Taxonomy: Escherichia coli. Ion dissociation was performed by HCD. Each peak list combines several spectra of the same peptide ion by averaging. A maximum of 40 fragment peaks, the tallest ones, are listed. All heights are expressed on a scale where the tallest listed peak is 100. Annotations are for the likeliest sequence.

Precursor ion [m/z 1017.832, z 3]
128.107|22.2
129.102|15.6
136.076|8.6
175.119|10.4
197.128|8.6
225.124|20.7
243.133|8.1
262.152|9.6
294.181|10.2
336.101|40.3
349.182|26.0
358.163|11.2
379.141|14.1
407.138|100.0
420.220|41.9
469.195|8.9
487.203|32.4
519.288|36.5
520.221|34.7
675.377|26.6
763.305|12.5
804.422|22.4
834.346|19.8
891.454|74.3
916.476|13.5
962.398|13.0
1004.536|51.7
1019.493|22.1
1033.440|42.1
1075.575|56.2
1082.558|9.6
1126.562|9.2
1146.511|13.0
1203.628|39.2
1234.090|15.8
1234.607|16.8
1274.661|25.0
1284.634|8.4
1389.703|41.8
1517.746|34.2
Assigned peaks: 175.119 [y1], 262.152 [y2], 349.182 [y3], 420.220 [y4], 519.288 [y5], 675.377 [y7], 804.422 [y8], 891.454 [y9], 1004.536 [y10], 1075.575 [y11], 1203.628 [y12], 1274.661 [y13], 1389.703 [y14], 1517.746 [y15], 136.076 [imm Y]
Peptide call: LGN(+0.98)TAADGIRC(+57.02)YGAIQDAQALSEGVVASSR
Reliability: moderate, 80%
Could also be: LGNTAADGIR(+0.98)C(+57.02)YGAIQDAQALSEGVVASSR - very low, 10%